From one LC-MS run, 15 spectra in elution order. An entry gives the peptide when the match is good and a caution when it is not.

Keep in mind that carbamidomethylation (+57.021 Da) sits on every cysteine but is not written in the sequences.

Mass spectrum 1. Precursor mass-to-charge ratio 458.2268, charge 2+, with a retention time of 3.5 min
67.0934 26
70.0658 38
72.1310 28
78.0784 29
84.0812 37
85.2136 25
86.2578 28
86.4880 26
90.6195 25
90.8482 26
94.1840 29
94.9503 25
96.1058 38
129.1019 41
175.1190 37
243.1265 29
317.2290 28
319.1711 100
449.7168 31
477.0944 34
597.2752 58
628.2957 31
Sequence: RMPPDGSR 85%
Monoisotopic mass: 914.4392 Da
Cleavages seen: 3 of 7
Source protein: Nephrocystin 3-like N-terminal domain-containing protein (ASPBRDRAFT_162737, A0A1L9U5M6)
Location: 65-72
Precursor neutral mass: 914.439 Da
Peak identities:
70.0658 → Imm-P
175.1190 → y1
319.1711 → y3
449.7168 → prec-NH3^2+
597.2752 → b5
628.2957 → y6

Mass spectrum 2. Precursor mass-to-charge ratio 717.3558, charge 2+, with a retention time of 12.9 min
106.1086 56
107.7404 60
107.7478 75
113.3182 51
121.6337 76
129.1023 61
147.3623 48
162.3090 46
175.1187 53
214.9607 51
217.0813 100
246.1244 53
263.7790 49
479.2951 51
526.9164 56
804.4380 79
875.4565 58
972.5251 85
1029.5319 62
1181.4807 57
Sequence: SETSGPAFEQRPK 90%
Monoisotopic mass: 1432.6947 Da
Cleavages seen: 5 of 12
Source protein: Nucleoporin NUP37 (ASPBRDRAFT_112444, A0A1L9V354)
Location: 449-461
Precursor neutral mass: 1432.697 Da
Peak identities:
129.1023 → y1-H2O
217.0813 → b2
804.4380 → y6
875.4565 → y7
972.5251 → y8
1029.5319 → y9

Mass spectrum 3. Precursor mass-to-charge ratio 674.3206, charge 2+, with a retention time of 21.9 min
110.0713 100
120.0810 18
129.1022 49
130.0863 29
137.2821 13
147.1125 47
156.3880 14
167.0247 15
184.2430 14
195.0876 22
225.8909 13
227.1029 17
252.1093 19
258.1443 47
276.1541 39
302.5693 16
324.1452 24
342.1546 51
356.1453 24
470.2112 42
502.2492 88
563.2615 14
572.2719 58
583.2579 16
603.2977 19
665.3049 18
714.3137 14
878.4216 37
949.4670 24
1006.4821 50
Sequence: FGHGAFQTPEEK 99%
Monoisotopic mass: 1346.6255 Da
Cleavages seen: 8 of 11
Source protein: Large ribosomal subunit protein uL3 (ASPBRDRAFT_192519, A0A1L9UXM0)
Location: 391-402
Precursor neutral mass: 1346.627 Da
Peak identities:
110.0713 → Imm-H
120.0810 → Imm-F
129.1022 → y1-H2O
130.0863 → y1-NH3
147.1125 → y1
195.0876 → internal GH
227.1029 → internal PE
252.1093 → internal GHG
258.1443 → y2-H2O
276.1541 → y2
324.1452 → b3-H2O
342.1546 → b3
356.1453 → internal PEE
470.2112 → b5
502.2492 → y4
563.2615 → y10-H2O^2+
572.2719 → y10^2+
603.2977 → y5
665.3049 → prec-H2O^2+
878.4216 → y7
949.4670 → y8
1006.4821 → y9

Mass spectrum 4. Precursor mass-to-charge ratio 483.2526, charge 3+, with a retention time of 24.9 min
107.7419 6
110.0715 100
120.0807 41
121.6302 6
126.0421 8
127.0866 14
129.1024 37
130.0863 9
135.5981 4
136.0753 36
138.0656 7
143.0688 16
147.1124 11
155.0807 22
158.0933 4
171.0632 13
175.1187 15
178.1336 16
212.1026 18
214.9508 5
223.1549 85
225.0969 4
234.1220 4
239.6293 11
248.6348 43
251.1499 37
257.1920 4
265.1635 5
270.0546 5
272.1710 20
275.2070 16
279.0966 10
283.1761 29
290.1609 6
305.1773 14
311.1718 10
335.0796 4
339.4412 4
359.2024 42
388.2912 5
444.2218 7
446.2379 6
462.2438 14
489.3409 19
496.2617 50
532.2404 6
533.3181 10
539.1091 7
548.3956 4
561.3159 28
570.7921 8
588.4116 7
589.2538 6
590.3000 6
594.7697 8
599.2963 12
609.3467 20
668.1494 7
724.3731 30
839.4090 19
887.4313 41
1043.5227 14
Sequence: HIGPGVYDIHSPR 99%
Monoisotopic mass: 1446.7368 Da
Cleavages seen: 11 of 12
Source protein: 5-methyltetrahydropteroyltriglutamate--homocysteine S-methyltransferase (ASPBRDRAFT_31046, A0A1L9UI03)
Location: 703-715
Precursor neutral mass: 1446.736 Da
Peak identities:
110.0715 → Imm-H
127.0866 → internal GP-CO
136.0753 → Imm-Y
155.0807 → internal GP
158.0933 → y1-NH3
175.1187 → y1
212.1026 → internal GPG
223.1549 → a2
225.0969 → internal HS
239.6293 → y4-H2O^2+
248.6348 → y4^2+
251.1499 → b2
272.1710 → y2
279.0966 → internal YD
290.1609 → b3-H2O
305.1773 → y5^2+
311.1718 → internal GPGV
359.2024 → y3
444.2218 → y7^2+
462.2438 → b5
496.2617 → y4
532.2404 → internal PGVYD
533.3181 → a6
561.3159 → b6
570.7921 → y10^2+
590.3000 → y11-H2O^2+
599.2963 → y11^2+
609.3467 → y5
724.3731 → b7
839.4090 → b8
887.4313 → y7
1043.5227 → y9

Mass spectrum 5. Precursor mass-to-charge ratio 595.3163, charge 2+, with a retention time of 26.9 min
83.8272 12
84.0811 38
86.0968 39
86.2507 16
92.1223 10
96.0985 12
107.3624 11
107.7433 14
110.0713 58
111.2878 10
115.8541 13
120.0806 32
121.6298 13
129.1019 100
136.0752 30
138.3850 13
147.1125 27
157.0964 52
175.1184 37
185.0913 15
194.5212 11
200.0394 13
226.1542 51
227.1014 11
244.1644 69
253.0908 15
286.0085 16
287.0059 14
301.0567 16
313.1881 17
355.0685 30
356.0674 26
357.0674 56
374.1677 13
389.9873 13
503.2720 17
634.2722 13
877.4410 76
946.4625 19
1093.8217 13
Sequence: SPKPEFPYPK 90%
Monoisotopic mass: 1188.6179 Da
Cleavages seen: 4 of 9
Source protein: 2,3-bisphosphoglycerate-independent phosphoglycerate mutase (ASPBRDRAFT_125061, A0A1L9UK64)
Location: 284-293
Precursor neutral mass: 1188.618 Da
Peak identities:
84.0811 → Imm-K-NH3
120.0806 → Imm-F
129.1019 → y1-H2O
136.0752 → Imm-Y
147.1125 → y1
157.0964 → a2
185.0913 → b2
226.1542 → y2-H2O
244.1644 → y2
313.1881 → b3
374.1677 → internal PEF
503.2720 → y8^2+
877.4410 → y7
946.4625 → b8

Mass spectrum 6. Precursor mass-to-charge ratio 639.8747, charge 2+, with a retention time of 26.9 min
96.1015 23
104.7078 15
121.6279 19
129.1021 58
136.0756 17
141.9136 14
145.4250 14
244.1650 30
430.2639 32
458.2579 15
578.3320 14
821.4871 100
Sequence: KSEIPGPVLNPK 60%
Precursor neutral mass: 1277.735 Da
Peak identities:
129.1021 → y1-H2O
244.1650 → y2
430.2639 → a4
458.2579 → b4
578.3320 → internal PGPVLN
821.4871 → y8

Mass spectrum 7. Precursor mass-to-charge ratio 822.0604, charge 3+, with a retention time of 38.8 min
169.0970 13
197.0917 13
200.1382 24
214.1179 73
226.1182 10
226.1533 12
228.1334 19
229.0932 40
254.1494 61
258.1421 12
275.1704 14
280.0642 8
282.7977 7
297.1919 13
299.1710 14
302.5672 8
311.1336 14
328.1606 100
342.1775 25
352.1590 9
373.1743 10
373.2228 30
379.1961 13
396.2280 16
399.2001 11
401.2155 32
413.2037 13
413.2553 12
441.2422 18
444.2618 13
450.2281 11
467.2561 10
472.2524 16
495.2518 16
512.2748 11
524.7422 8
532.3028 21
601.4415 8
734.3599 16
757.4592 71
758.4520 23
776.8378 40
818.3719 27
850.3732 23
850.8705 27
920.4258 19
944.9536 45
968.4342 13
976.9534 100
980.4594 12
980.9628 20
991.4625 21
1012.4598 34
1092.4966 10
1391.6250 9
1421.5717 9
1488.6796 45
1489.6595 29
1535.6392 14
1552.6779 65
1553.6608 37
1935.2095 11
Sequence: VNNIAPGVFPSEM[+15.9949]TAGESDEKQK 99%
Monoisotopic mass: 2463.1588 Da
Cleavages seen: 12 of 22
Source protein: Uncharacterized protein (ASPBRDRAFT_137436, A0A1L9U4Y3)
Location: 218-240
Precursor neutral mass: 2463.159 Da
Peak identities:
169.0970 → internal AP
197.0917 → b2-NH3
200.1382 → internal NI-CO
214.1179 → b2
226.1182 → internal APG
228.1334 → internal NI
229.0932 → internal NN
254.1494 → internal PGV
258.1421 → y2-NH3
275.1704 → y2
299.1710 → internal NIA
311.1336 → b3-NH3
328.1606 → b3
342.1775 → internal NNI
401.2155 → internal PGVF
441.2422 → b4
495.2518 → b5-NH3
512.2748 → b5
532.3028 → y4
734.3599 → y6
776.8378 → y14^2+
818.3719 → y15-CH4SO^2+
850.3732 → y15^2+
850.8705 → y15^2+ M+1
920.4258 → y8
968.4342 → y18-NH3^2+
976.9534 → y18^2+
980.4594 → y19-CH4SO^2+
980.9628 → y19-CH4SO^2+ M+1
991.4625 → y9
1012.4598 → y19^2+
1092.4966 → y10
1391.6250 → y13-CH4SO
1488.6796 → y14-CH4SO
1535.6392 → y14-NH3
1552.6779 → y14

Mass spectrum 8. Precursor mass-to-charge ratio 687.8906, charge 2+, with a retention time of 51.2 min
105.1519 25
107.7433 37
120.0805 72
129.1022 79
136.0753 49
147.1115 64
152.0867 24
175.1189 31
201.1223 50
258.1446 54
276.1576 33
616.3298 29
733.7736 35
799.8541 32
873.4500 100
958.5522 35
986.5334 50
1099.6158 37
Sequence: VRLDNFQILEK 90%
Monoisotopic mass: 1373.7667 Da
Cleavages seen: 4 of 10
Source protein: MHD domain-containing protein (ASPBRDRAFT_53717, A0A1L9UPM9)
Location: 616-626
Precursor neutral mass: 1373.767 Da
Peak identities:
120.0805 → Imm-F
129.1022 → y1-H2O
147.1115 → y1
258.1446 → y2-H2O
873.4500 → b7
986.5334 → b8
1099.6158 → b9

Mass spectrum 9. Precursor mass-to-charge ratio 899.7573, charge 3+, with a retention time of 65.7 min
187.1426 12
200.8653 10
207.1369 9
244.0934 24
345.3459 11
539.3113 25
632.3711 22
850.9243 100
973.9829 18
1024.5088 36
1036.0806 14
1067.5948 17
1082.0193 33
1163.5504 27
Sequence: DQQYDTFVPCGGRPESIDLSTVGR 90%
Monoisotopic mass: 2696.2500 Da
Cleavages seen: 7 of 23
Source protein: NAD-specific glutamate dehydrogenase (ASPBRDRAFT_51188, A0A1L9UUL6)
Location: 861-884
Precursor neutral mass: 2696.250 Da
Peak identities:
244.0934 → b2
632.3711 → y6
850.9243 → y16^2+
973.9829 → y18^2+
1024.5088 → y19^2+
1082.0193 → y20^2+
1163.5504 → y21^2+

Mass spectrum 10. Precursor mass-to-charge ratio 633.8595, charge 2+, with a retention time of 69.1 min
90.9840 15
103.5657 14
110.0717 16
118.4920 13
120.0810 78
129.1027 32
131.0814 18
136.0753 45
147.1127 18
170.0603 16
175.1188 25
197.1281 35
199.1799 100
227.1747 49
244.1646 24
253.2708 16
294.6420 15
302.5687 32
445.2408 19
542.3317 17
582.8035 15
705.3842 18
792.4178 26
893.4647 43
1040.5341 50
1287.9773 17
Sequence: ILFTSFISNPK 99%
Monoisotopic mass: 1265.7020 Da
Cleavages seen: 7 of 10
Source protein: Nephrocystin 3-like N-terminal domain-containing protein (ASPBRDRAFT_666857, A0A1L9U2R5)
Location: 1337-1347
Precursor neutral mass: 1265.704 Da
Peak identities:
120.0810 → Imm-F
129.1027 → y1-H2O
147.1127 → y1
199.1799 → a2
227.1747 → b2
244.1646 → y2
445.2408 → y4
705.3842 → y6
792.4178 → y7
893.4647 → y8
1040.5341 → y9

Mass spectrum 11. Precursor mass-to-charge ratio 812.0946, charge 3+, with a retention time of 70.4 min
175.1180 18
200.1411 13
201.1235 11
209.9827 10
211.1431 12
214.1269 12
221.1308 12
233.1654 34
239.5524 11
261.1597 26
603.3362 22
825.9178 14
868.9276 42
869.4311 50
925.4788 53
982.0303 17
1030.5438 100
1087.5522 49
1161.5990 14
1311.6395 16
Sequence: IFNPLLSSNQDRPYTLSEALR 90%
Monoisotopic mass: 2433.2652 Da
Cleavages seen: 7 of 20
Source protein: Bacterial surface antigen (D15) domain-containing protein (ASPBRDRAFT_115032, A0A1L9UYX3)
Location: 80-100
Precursor neutral mass: 2433.262 Da
Peak identities:
175.1180 → y1
201.1235 → internal LS
211.1431 → internal PL
233.1654 → a2
261.1597 → b2
603.3362 → y10^2+
868.9276 → y15^2+
869.4311 → y15^2+ M+1
925.4788 → y16^2+
982.0303 → y17^2+
1030.5438 → y18^2+
1087.5522 → y19^2+

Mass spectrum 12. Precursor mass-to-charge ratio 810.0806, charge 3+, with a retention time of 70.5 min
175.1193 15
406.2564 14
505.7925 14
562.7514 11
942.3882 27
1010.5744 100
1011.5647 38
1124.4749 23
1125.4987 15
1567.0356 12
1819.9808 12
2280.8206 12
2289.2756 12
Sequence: HLQDEGFDVTYLPVQNNGLIR 60%
Precursor neutral mass: 2427.220 Da
Peak identities:
175.1193 → y1
505.7925 → y9^2+
562.7514 → b10-H2O^2+
942.3882 → b8
1010.5744 → y9
1125.4987 → b10-NH3

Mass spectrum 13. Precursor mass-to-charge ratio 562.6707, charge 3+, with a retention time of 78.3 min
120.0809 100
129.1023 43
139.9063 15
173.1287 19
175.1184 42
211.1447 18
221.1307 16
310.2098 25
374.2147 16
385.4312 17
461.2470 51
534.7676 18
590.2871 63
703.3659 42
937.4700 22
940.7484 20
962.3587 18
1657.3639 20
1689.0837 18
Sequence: VKLPLVVSFLESGAAR 90%
Monoisotopic mass: 1684.9876 Da
Cleavages seen: 6 of 15
Source protein: alpha-glucosidase (ASPBRDRAFT_130580, A0A1L9UCF5)
Location: 88-103
Precursor neutral mass: 1684.990 Da
Peak identities:
120.0809 → Imm-F
175.1184 → y1
211.1447 → b2-NH3
310.2098 → internal PLV
374.2147 → y4
461.2470 → y5
590.2871 → y6
703.3659 → y7
937.4700 → y9

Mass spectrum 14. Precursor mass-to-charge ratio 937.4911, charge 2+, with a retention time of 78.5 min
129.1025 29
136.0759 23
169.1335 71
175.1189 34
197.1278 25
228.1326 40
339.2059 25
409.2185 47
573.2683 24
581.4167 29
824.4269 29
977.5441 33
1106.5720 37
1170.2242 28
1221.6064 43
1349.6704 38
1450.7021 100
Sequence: LNPVTQDEDLNLIFSR 99%
Monoisotopic mass: 1872.9581 Da
Cleavages seen: 8 of 15
Source protein: Peptidyl-prolyl cis-trans isomerase (ASPBRDRAFT_137676, A0A1L9U4K5)
Location: 255-270
Precursor neutral mass: 1872.968 Da
Peak identities:
169.1335 → internal PV-CO
175.1189 → y1
197.1278 → internal PV
228.1326 → b2
409.2185 → y3
977.5441 → y8
1106.5720 → y9
1221.6064 → y10
1349.6704 → y11
1450.7021 → y12

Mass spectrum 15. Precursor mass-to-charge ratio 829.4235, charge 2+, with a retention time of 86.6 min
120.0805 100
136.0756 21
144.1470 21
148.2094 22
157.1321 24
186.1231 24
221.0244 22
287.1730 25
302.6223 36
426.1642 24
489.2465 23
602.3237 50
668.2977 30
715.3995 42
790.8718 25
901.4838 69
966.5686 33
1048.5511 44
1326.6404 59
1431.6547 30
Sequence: ALFYDFWIIGDAAR 90%
Monoisotopic mass: 1656.8300 Da
Cleavages seen: 5 of 13
Source protein: Alpha-mannosidase (ASPBRDRAFT_115517, A0A1L9UVH3)
Location: 209-222
Precursor neutral mass: 1656.832 Da
Peak identities:
120.0805 → Imm-F
136.0756 → Imm-Y
157.1321 → a2
426.1642 → internal FYD
602.3237 → y6
715.3995 → y7
901.4838 → y8
1048.5511 → y9
1326.6404 → y11

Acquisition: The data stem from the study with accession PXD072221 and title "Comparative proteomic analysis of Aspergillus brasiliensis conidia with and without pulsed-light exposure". The sample material stems from Aspergillus brasiliensis CBS 101740. The sample: strain: CBS 101740; material: conidia; treatment: untreated control; dose: 0 J/cm2. The peptides come from proteins digested with trypsin. The mass spectrometer was Q Exactive HF.